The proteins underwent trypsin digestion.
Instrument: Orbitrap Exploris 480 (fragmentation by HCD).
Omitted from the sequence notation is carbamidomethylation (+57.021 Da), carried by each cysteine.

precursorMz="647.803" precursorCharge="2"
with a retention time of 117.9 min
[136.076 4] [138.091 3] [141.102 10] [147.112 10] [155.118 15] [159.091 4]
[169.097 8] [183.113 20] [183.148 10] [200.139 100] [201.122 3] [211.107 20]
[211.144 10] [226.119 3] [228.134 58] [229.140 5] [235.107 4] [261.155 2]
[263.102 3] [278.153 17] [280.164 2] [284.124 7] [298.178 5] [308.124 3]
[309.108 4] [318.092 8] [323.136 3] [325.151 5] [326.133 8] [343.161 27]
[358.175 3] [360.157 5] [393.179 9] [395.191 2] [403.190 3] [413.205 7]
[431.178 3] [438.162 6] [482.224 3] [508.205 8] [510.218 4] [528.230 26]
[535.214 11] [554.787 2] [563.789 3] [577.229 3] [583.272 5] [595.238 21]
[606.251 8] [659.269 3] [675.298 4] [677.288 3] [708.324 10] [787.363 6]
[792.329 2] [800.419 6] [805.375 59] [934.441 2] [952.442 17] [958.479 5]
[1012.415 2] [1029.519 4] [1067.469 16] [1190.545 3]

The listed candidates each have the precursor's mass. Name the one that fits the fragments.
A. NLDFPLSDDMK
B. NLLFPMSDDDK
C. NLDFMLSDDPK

Candidate A, NLDFPLSDDMK. Matching the b and y ions to the spectrum gives 12 for A, 3 for B and 7 for C.

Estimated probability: 0.99
Fragment annotation:
147.112: y1
183.113: int. LS-H2O
183.148: int. PL-CO
200.139: a2
201.122: int. LS
211.107: b2-NH3
211.144: int. PL
228.134: b2
235.107: int. DF-CO
263.102: int. DF
278.153: y2
280.164: int. PLS-H2O
298.178: int. PLS
318.092: int. SDD
325.151: b3-H2O
326.133: b3-NH3
343.161: b3
360.157: int. DFP
393.179: y3
403.190: y7^2+
413.205: int. PLSD
431.178: int. LSDD
508.205: y4
528.230: int. PLSDD
577.229: y5-H2O
595.238: y5
659.269: int. PLSDDM
708.324: y6
787.363: y7-H2O
805.375: y7
934.441: y8-H2O
952.442: y8
1067.469: y9